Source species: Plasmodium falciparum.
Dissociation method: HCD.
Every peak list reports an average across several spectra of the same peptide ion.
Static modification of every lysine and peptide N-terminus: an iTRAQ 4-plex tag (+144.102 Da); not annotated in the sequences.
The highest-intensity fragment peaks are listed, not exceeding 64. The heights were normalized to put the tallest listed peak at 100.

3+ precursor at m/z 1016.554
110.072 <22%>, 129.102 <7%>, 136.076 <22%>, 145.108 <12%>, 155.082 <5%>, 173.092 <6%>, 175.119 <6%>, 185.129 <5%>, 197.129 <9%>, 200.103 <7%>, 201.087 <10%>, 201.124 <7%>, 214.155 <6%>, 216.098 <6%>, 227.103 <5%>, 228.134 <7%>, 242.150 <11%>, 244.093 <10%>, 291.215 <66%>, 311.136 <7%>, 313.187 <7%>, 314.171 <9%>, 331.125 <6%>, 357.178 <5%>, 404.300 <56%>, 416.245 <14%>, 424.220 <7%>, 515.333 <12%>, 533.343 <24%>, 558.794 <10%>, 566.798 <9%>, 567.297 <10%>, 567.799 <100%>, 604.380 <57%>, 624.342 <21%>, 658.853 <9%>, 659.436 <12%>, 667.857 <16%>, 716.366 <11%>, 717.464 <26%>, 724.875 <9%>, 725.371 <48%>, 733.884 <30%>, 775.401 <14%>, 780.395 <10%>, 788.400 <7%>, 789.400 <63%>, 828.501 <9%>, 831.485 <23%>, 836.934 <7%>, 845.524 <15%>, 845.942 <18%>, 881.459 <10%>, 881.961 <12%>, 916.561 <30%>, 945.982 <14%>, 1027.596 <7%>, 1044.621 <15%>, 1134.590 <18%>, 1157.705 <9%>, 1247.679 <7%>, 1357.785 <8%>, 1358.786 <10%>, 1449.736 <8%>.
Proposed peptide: KLEGDSTDLSDQIAELQAQIAELK
P(correct): 99%
Not ruled out: -
Modifications: only the fixed ones | Cleavages seen: 18 of 23 | Residues whose order the peaks leave open: K1-E3, G4-D5, S6-D8
Interpreted peaks: b8++ (567.799), y1+ (291.215), b12++ (789.400), y4+ (604.380), y2+ (404.300), b11++ (725.371), y7+ (916.561), y5+ (717.464), y3+ (533.343), b5+ (831.485), b9++ (624.342), b13++ (845.942), b8+ (1134.590), b10++ (667.857), y6+ (845.524), y8+ (1044.621), b5++ (416.245), b15++ (945.982), y3-H2O+ (515.333), b14++ M+1 (881.961), b3+ (659.436), intact tag (145.108), b11-H2O++ (716.366), internal QI (242.150), internal AE (201.087), b14++ (881.459), b8-H2O++ (558.794), internal DQ (244.093), y11+ M+1 (1358.786), b12-H2O++ (780.395), y6-NH3+ (828.501), b10-H2O++ (658.853), y9+ (1157.705), internal IAE (314.171), y11+ (1357.785), b11+ (1449.736), b9+ (1247.679), internal LS (201.124), internal QA (200.103), y8-NH3+ (1027.596), b13-H2O++ (836.934), internal QIA (313.187), internal AE-CO (173.092), internal DQ-CO (216.098), internal QI-CO (214.155), internal SDQ (331.125), internal DQI (357.178), internal IA (185.129)